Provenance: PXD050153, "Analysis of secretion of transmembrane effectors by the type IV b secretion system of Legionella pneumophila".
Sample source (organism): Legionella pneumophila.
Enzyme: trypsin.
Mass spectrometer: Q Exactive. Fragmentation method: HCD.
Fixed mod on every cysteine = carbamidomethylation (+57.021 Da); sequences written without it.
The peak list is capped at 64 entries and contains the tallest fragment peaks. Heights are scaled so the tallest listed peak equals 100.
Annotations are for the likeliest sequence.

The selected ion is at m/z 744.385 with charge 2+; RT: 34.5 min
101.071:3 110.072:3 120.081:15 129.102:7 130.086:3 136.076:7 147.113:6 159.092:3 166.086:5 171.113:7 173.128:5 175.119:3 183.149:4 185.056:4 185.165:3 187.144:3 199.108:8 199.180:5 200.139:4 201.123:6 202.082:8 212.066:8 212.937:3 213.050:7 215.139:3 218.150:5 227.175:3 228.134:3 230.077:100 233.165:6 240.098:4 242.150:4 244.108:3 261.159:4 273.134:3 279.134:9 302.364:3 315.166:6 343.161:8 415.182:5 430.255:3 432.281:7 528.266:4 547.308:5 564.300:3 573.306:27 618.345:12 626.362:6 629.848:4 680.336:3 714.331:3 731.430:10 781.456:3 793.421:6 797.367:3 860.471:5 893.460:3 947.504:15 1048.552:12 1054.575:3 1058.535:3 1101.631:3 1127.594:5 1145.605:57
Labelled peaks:
- y1 +K, 147.113
- y2 +A, 218.150
- y4 +TL, 432.281
- y5 +D, 547.308
- y6 +A, 618.345
- y7 +I, 731.430
- y8 +E, 860.471
- y9 +S, 947.504
- y10 +T, 1048.552
- y11 +P, 1145.605
- y11^2, 573.306
- y12^2 +L, 629.848
- b2 +DN, 230.077
- b3 +L, 343.161
- y1-H2O, 129.102
- y1-NH3, 130.086
- y2-H2O, 200.139
- y2-NH3, 201.123
- y11-H2O, 1127.594
- y11-H2O^2, 564.300
- b2-H2O, 212.066
- b2-NH3, 213.050
- a2, 202.082
- a3, 315.166
- internal-PT-CO, 171.113
- internal-TL-CO, 187.144
- internal-PT, 199.108
- internal-TL, 215.139
- internal-NL, 228.134
- internal-PTSE, 415.182
- internal-PTSEI, 528.266
Peptide call: DNLPTSEIADTLAK
Match confidence: high, 99%
Calculated monoisotopic mass: 1486.7515 Da | Bond coverage: 11 of 13 | Observed mass: 1486.755 Da | Order taken from the database: D1-N2, T11-L12